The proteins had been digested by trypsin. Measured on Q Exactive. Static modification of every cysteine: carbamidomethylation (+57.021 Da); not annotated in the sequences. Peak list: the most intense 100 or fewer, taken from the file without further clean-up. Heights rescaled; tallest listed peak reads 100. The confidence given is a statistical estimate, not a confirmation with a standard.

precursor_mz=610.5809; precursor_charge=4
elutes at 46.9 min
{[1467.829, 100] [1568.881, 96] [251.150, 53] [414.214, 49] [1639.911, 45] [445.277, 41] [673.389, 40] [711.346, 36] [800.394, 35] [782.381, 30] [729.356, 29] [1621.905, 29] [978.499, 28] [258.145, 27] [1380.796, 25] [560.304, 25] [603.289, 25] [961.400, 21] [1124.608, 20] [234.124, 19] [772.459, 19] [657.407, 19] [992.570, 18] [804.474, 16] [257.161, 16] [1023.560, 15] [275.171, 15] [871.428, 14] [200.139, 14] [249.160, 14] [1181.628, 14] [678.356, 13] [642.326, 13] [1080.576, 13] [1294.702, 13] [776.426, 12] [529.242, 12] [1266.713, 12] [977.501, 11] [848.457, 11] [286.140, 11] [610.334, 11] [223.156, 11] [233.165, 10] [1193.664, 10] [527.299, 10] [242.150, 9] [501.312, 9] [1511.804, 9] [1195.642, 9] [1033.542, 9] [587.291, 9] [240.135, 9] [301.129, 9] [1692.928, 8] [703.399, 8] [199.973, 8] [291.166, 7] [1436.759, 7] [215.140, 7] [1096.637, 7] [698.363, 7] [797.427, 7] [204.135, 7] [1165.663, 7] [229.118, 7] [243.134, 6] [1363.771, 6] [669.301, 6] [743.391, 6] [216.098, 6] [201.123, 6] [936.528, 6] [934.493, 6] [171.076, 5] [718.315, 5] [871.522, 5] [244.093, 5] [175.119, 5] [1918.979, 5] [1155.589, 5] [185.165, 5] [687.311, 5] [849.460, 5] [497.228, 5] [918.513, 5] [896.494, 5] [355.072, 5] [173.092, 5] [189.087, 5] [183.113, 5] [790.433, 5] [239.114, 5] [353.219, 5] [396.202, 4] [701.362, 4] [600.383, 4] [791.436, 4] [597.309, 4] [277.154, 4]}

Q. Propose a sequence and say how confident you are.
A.
1) IHYLDSAATSQRPQVVLDGLQK [very strong]

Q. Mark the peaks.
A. 171.076: internal-TS-18, 173.092: internal-AT, 189.087: internal-TS, 201.123: internal-LD-28, 216.098: internal-SQ, 223.156: a2, 229.118: internal-LD, 242.150: internal-LQ, 249.160: internal-YL-28, 251.150: b2, 257.161: y2-18, 258.145: y2-17, 275.171: y2, 277.154: internal-YL, 286.140: internal-LDG, 301.129: internal-HY, 396.202: b3-18, 414.214: b3, 445.277: y4, 527.299: b4, 529.242: internal-HYLD, 560.304: y5, 642.326: b5, 673.389: y6, 701.362: a6, 711.346: b6-18, 729.356: b6, 772.459: y7, 776.426: y14-17(2+), 782.381: b7-18, 800.394: b7, 871.428: b8, 871.522: y8, 1096.637: y10, 1363.771: y12-17, 1380.796: y12, 1467.829: y13, 1568.881: y14, 1621.905: y15-18, 1639.911: y15, 1692.928: y16-18

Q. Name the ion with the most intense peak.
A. m/z 1467.829 is due to y13, that is, the last 13 residues (SQRPQVVLDGLQK), charge 1+.

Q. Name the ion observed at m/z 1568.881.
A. The signal at m/z 1568.881 is annotated y14: the last 14 residues (TSQRPQVVLDGLQK), charge 1+.

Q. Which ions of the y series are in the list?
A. y2, y4, y5, y6, y7, y8, y10, y12, y13, y14 and y15.

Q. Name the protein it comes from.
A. Cysteine desulfurase (csd, A0A0B7GYR1, Treponema phagedenis), residues 15 to 36; number of other genes with the same peptide: 1.